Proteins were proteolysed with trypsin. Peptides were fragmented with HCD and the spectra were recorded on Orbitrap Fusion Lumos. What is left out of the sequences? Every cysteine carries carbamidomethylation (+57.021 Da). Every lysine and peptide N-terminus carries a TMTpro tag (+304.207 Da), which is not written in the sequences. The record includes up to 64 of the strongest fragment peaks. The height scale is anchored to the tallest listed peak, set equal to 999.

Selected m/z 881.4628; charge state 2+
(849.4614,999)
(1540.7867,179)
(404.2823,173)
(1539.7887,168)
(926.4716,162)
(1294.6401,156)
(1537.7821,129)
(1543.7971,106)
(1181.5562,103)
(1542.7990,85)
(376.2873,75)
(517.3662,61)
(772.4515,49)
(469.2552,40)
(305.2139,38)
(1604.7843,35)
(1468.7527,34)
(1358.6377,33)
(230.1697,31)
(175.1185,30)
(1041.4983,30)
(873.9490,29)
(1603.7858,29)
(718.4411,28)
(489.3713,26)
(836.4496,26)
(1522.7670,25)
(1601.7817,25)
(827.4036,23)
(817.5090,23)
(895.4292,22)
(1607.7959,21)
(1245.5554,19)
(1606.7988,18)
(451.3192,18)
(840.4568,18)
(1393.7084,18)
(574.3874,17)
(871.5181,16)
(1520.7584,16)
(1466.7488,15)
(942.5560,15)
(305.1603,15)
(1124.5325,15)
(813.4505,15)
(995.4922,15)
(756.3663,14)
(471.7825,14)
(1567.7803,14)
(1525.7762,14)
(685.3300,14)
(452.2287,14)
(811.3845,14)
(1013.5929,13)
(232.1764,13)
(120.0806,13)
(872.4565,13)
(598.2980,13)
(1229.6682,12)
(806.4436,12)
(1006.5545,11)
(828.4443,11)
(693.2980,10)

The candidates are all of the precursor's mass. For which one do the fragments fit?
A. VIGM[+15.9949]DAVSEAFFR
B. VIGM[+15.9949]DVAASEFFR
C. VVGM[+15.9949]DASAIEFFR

B, i.e. VIGM[+15.9949]DVAASEFFR.

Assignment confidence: very strong
What each peak is:
120.0806  immonium F
175.1185  y1
305.1603  y2-NH3
305.2139  whole tag
376.2873  a1
404.2823  b1
452.2287  y3-NH3
469.2552  y3
489.3713  a2
517.3662  b2
574.3874  b3
598.2980  y4
685.3300  y5
756.3663  y6
772.4515  b5-CH4SO
827.4036  y7
836.4496  b5
849.4614  parent-CH4SO++
871.5181  b6-CH4SO
872.4565  parent-H2O++
926.4716  y8
942.5560  b7-CH4SO
1006.5545  b7
1013.5929  b8-CH4SO
1041.4983  y9
1124.5325  y10-CH4SO
1181.5562  y11-CH4SO
1229.6682  b10-CH4SO
1245.5554  y11
1294.6401  y12-CH4SO
1358.6377  y12